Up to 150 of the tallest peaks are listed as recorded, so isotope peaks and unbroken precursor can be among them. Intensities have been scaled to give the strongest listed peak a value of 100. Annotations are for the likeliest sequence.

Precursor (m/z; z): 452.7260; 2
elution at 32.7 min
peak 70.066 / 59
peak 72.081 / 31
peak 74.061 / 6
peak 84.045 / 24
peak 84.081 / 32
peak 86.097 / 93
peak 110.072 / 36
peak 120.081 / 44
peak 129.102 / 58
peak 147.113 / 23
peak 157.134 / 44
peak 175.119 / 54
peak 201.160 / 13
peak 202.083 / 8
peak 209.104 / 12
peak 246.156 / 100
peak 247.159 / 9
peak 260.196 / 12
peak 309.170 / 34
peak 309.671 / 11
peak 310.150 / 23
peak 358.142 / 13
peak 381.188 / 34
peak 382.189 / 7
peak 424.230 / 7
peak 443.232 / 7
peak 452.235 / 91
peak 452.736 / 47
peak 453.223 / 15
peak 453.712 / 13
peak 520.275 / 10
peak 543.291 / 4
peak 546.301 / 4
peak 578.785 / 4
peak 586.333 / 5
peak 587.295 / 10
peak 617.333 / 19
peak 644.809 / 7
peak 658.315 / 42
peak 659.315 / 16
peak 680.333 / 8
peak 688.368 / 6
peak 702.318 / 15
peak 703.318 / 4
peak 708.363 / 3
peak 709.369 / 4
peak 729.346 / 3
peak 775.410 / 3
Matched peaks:
147.113 → y1
260.196 → y2
520.275 → y4
617.333 → y5
309.170 → y5^2+
688.368 → y6
129.102 → y1-18
358.142 → internal PME
70.066 → P immonium
84.045 → E-18 immonium
84.081 → K-17 immonium
86.097 → L/I immonium
309.671 → y5^2+ 13C
Best match: ESAPMELK
Probability: 99%
Formula: C38H65N9O14S
Precursor error: +0.3 ppm
Bonds covered: 5 of 7
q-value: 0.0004
Protein: Protein PRRC2B (Prrc2b, Q7TPM1)
Protein positions: 1443-1450
Residues the ladder does not order: E1-S2, M5-E6

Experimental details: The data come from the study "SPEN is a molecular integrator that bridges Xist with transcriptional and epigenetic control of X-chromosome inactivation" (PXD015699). organism=Mus musculus. Sample details: material: nuclear extract; extract: GFP-trap immunoprecipitate. The peptides result from digestion with trypsin. Peptides were fragmented with HCD and the spectra were recorded on Q Exactive HF-X.